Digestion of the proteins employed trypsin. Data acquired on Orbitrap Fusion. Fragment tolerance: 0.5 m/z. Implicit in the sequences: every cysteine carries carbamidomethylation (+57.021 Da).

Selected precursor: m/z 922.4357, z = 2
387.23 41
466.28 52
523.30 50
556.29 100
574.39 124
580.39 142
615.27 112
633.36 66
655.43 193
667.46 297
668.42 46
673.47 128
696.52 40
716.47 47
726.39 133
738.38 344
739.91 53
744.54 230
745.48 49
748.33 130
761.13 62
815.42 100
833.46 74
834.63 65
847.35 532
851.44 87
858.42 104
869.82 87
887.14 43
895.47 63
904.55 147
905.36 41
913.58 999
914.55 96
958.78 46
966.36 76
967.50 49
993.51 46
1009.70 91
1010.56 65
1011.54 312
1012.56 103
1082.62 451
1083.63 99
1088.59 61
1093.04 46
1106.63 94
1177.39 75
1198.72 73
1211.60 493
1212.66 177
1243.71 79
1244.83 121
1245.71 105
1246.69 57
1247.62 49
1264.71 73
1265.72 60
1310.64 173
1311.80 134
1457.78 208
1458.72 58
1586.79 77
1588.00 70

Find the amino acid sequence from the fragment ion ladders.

The neutral mass of the precursor (m/z 922.4357, 2+) is 1842.857 Da.

y series, C-terminal end first, starting from the mass of water plus a proton (19.018):
y(n) 466.28: +447.26 = a stretch that the mass alone does not identify
y(n) 523.30: +57.02 = G
y(n) 580.39: +57.09 = G
y(n) 667.46: +87.07 = S
y(n) 738.38: +70.92 = A
y(n) 851.44: +113.06 = L/I
y(n) 1011.54: +160.10 = C(+57.02)
y(n) 1082.62: +71.08 = A
y(n) 1211.60: +128.98 = E
y(n) 1310.64: +99.04 = V
y(n) 1457.78: +147.14 = F
y(n) 1586.79: +129.01 = E
MH+ minus the last y ion: 257.07 = a gap (could be A + W, or C(+57.02) + P, or E + K/Q, or R + T, in either order)

We read the b series from the N-terminus, starting from a proton (1.007):
b(n) 387.23: +386.22 = a stretch that the mass alone does not identify
b(n) 633.36: +246.13 = a gap (could be D + M, or F + V, or M(+15.99) + V, in either order)
b(n) 1106.63: +473.27 = a stretch that the mass alone does not identify
b(n) 1264.71: +158.08 = a gap (could be A + S, or G + T, in either order)

That gives [257.07]EFVEACLASGG[447.26]; these steps do not settle the rest. Leu and Ile weigh the same, so both are written L.

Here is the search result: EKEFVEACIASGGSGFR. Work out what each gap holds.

EK accounts for the 257.07 gap (calc. 257.138).
SGFR accounts for the 447.26 gap (calc. 447.223).
Total: 1842.857 Da calculated, 1842.857 Da from the precursor.

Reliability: almost certain
What each peak is: 913.58 parent-H2O++ | 1211.60 y12 | 1082.62 y11 | 738.38 y8 | 1011.54 y10 | 667.46 y7 | 744.54 b6-H2O | 1457.78 y14 | 1212.66 y12 M+1 | 1310.64 y13 | 580.39 y6 | 1311.80 y13 M+1 | 615.27 b5-H2O | 1012.56 y10 M+1 | 815.42 b7-H2O | 1083.63 y11 M+1 | 1106.63 b9 | 851.44 y9 | 1586.79 y15 | 1264.71 b11 | 633.36 b5 | 1088.59 b9-H2O | 1265.72 b11 M+1 | 1458.72 y14 M+1 | 466.28 y4 | 523.30 y5 | 668.42 y7 M+1 | 387.23 b3